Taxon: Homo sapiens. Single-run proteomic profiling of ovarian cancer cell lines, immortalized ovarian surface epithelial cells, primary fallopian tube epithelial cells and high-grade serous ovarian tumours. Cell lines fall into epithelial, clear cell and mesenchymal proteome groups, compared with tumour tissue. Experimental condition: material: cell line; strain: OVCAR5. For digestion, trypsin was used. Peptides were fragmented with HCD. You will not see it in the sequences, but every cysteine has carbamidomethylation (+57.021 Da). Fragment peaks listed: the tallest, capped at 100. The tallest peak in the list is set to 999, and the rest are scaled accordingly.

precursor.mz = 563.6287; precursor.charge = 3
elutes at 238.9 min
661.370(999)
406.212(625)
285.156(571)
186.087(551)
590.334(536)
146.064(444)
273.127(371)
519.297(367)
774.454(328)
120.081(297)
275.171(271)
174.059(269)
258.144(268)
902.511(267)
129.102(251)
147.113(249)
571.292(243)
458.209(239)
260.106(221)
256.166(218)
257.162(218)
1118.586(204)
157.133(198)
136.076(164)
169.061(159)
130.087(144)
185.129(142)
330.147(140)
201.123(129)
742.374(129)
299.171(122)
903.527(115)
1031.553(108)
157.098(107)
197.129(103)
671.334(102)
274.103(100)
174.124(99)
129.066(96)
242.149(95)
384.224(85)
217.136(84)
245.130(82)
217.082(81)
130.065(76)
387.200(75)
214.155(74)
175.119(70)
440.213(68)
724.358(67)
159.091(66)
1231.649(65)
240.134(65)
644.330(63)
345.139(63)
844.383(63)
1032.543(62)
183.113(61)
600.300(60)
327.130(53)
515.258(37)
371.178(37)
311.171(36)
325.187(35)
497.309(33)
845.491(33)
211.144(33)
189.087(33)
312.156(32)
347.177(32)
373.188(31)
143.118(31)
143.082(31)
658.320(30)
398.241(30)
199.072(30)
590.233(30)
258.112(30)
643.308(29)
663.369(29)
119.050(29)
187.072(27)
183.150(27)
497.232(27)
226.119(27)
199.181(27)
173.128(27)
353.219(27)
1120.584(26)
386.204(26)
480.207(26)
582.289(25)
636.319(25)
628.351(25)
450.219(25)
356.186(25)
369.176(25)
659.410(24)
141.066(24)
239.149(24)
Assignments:
129.066,int. GA
129.102,y1-H2O
130.087,y1-NH3
143.082,int. AA
146.064,a1
147.113,y1
157.098,int. VG
157.133,int. AI-CO
169.061,int. EG-H2O
173.128,int. LS-CO
174.059,b1
183.113,int. LS-H2O
185.129,int. AI
186.087,int. GQ
187.072,int. EG
189.087,int. SE-CO
199.072,int. SE-H2O
201.123,int. LS
214.155,int. QL-CO
217.082,int. SE
242.149,int. QL
245.130,a2
256.166,int. AIA
257.162,y2-H2O
258.144,y2-NH3
260.106,int. MQ
273.127,b2
274.103,int. SEG
275.171,y2
285.156,int. VGQ
299.171,int. GQL
330.147,b3
345.139,int. SEGA
373.188,int. IMQ
386.204,int. GQLS
398.241,int. VGQL
406.212,y3
458.209,b4
519.297,y4
571.292,b5
590.334,y5
658.320,b6
661.370,y6
774.454,y7
844.383,b8
845.491,y8
902.511,y9
1031.553,y10
1118.586,y11
Sequences that fit:
- (+42.01)-MVGQLSEGAIAAIMQK 99%
Precursor mass error: +0.3 ppm
Share of listed intensity explained: 78%
From protein: Replication protein A 70 kDa DNA-binding subunit (RPA1, P27694)
Protein positions: 1-16
Organism: Homo sapiens
Precursor neutral mass: 1687.864 Da